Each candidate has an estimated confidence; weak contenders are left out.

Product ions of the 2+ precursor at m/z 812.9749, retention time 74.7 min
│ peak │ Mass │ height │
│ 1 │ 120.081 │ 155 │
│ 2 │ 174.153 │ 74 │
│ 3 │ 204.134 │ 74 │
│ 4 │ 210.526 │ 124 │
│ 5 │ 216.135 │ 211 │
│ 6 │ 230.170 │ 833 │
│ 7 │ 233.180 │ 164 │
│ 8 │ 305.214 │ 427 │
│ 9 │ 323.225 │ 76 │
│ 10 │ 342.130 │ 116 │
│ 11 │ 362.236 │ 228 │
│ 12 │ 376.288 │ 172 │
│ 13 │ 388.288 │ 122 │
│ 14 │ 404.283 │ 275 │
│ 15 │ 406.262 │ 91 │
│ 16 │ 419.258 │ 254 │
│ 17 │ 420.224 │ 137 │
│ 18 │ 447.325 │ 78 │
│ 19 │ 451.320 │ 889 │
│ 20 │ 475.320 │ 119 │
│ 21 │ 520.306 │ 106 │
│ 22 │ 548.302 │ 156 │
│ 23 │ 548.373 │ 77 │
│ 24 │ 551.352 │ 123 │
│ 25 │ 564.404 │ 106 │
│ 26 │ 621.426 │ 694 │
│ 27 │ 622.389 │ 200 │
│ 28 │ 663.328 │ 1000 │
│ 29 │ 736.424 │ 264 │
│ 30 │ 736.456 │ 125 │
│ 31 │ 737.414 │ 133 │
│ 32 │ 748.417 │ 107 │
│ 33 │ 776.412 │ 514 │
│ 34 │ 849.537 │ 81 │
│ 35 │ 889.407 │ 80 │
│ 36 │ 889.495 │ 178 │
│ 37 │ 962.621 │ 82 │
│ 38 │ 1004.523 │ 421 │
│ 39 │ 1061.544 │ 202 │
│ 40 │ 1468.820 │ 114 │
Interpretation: (+304.21)-NEDLIN(+0.98)GIK(+304.21)
Confidence: confident, 99%
Explained intensity: 57%; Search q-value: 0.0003; Observed mass: 1623.935 Da; Order not shown by the fragments: none
Interpreted peaks: 663.328 [b3]; 451.320 [y1]; 621.426 [y3]; 776.412 [b4]; 305.214 [whole tag]; 1004.523 [b6]; 419.258 [b1]; 1061.544 [b7]; 889.495 [b5]; 548.302 [b2]; 736.456 [y4]; 748.417 [a4]; 520.306 [a2]; 564.404 [y2]; 962.621 [y6]; 849.537 [y5]

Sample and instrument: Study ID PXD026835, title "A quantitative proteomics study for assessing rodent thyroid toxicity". The sample derives from Rattus norvegicus. Conditions of this sample: strain: Wistar (RjHan:WI), male; material: liver; fraction: 1. Digestion protease: trypsin. Setup: Q Exactive HF, HCD.